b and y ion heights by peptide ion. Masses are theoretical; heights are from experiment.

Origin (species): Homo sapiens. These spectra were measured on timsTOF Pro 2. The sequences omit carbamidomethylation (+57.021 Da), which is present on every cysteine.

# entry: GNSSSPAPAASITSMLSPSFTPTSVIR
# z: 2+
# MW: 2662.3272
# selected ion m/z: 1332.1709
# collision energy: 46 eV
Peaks
672.404: 47 "y6+"
773.452: 91 "y7+"
840.385: 13 "b10+"
1104.605: 70 "y10+"
1191.637: 36 "y11+"
1228.580: 100 "b14+"
//

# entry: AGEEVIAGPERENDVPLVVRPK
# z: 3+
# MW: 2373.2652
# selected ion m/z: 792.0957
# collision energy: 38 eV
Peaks
258.108: 59 "b3+"
387.151: 57 "b4+"
400.267: 73 "y3+"
404.774: 33 "y7++"
486.219: 39 "b5+"
499.335: 59 "y4+"
598.404: 37 "y5+"
599.304: 26 "b6+"
670.341: 52 "b7+"
711.415: 20 "y12++"
711.488: 78 "y6+"
727.362: 42 "b8+"
808.540: 53 "y7+"
824.462: 100 "y14++"
832.400: 67 "b16++"
852.973: 64 "y15++"
888.492: 54 "y16++"
907.609: 51 "y8+"
945.034: 66 "y17++"
994.568: 54 "y18++"
1059.089: 73 "y19++"
//

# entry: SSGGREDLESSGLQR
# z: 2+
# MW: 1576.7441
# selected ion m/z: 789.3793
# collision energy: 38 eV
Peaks
303.178: 85 "y2+"
473.283: 71 "y4+"
560.315: 48 "y5+"
647.347: 55 "y6+"
689.285: 49 "b7+"
776.390: 100 "y7+"
802.369: 40 "b8+"
889.474: 89 "y8+"
931.412: 41 "b9+"
1133.543: 34 "y10+"
1403.687: 47 "y13+"
//

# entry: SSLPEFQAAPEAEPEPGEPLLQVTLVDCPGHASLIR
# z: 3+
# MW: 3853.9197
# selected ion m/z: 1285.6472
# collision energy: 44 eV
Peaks
789.378: 9 "b7+"
850.489: 34 "y8+"
860.415: 100 "b8+"
931.452: 11 "b9+"
1136.609: 55 "y21++"
1249.657: 60 "y23++"
1462.745: 45 "y27++"
1498.263: 46 "y28++"
//

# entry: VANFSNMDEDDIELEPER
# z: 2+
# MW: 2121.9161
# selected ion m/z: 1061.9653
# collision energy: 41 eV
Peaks
285.156: 50 "b3+"
401.214: 100 "y3+"
432.224: 69 "b4+"
519.256: 56 "b5+"
530.257: 22 "y4+"
643.341: 58 "y5+"
764.340: 42 "b7+"
772.384: 38 "y6+"
879.367: 41 "b8+"
1008.409: 61 "b9+"
1115.521: 36 "y9+"
1244.564: 14 "y10+"
1351.547: 7 "b12+"
1359.591: 17 "y11+"
1480.590: 14 "b13+"
1593.674: 34 "b14+"
1604.674: 38 "y13+"
1691.707: 37 "y14+"
//

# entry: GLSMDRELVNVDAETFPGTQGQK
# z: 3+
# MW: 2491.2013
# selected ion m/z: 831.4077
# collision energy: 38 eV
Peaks
332.193: 4 "y3+"
358.190: 32 "y7++"
431.725: 28 "y8++"
451.724: 44 "b8++"
460.251: 9 "y4+"
501.258: 23 "b9++"
504.212: 25 "b5+"
558.279: 100 "b10++"
561.299: 23 "y5+"
607.814: 44 "b11++"
618.321: 19 "y6+"
660.313: 22 "b6+"
665.327: 39 "b12++"
700.846: 30 "b13++"
715.373: 88 "y7+"
765.367: 31 "b14++"
789.356: 13 "b7+"
862.442: 39 "y8+"
889.425: 19 "b16++"
902.440: 32 "b8+"
963.489: 11 "y9+"
1001.508: 9 "b9+"
1016.986: 58 "b19++"
1092.532: 26 "y10+"
1109.526: 29 "b21++"
1115.551: 11 "b10+"
1161.555: 24 "y21++"
1163.569: 24 "y11+"
1214.620: 16 "b11+"
1278.596: 11 "y12+"
1329.647: 19 "b12+"
1400.684: 19 "b13+"
//

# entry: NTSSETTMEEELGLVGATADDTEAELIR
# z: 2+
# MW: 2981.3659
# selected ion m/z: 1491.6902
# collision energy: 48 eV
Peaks
519.205: 61 "b5+"
601.367: 81 "y5+"
852.340: 16 "b8+"
1132.548: 85 "y10+"
1239.468: 84 "b11+"
1352.552: 73 "b12+"
1361.654: 65 "y13+"
1460.723: 55 "y14+"
1621.726: 100 "b15+"
//

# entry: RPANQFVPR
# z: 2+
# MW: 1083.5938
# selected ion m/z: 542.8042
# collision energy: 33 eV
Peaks
272.172: 60 "y2+"
439.241: 45 "b4+"
518.309: 77 "y4+"
567.300: 45 "b5+"
646.367: 78 "y5+"
714.368: 100 "b6+"
760.410: 32 "y6+"
813.437: 39 "b7+"
831.447: 52 "y7+"
910.489: 37 "b8+"
928.500: 76 "y8+"
//

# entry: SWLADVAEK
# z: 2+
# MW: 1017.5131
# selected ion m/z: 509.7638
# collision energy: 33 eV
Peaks
274.119: 100 "b2+"
347.193: 73 "y3+"
446.261: 79 "y4+"
561.288: 69 "y5+"
632.325: 52 "y6+"
745.409: 97 "y7+"
//

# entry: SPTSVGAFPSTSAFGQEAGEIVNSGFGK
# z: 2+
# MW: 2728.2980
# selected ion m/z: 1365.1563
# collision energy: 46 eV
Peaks
600.299: 41 "b7+"
609.299: 23 "y6+"
708.367: 100 "y7+"
747.367: 55 "b8+"
1007.516: 53 "y10+"
//